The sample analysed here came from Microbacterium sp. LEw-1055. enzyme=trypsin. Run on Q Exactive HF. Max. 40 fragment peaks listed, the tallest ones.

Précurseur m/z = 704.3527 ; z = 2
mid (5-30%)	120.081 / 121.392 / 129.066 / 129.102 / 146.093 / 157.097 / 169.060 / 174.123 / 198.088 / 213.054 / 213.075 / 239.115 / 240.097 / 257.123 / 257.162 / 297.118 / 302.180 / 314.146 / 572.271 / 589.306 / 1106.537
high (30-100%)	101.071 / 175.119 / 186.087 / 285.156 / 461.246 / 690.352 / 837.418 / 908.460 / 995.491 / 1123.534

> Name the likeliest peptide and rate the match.
* VGQQSAFTQGSAAR | almost certain

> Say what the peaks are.
Q immonium = 101.07, F immonium = 120.08, a2 = 129.10, b2 = 157.10, y1 = 175.12, internal GQ = 186.09, internal QQ = 257.12, a3 = 257.16, b3 = 285.16, internal GQQ = 314.15, y5 = 461.25, y6 = 589.31, y7 = 690.35, y8 = 837.42, y9 = 908.46, y10 = 995.49

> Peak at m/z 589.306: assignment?
m/z 589.306 corresponds to y6, i.e. the last 6 residues (QGSAAR), charge 1+.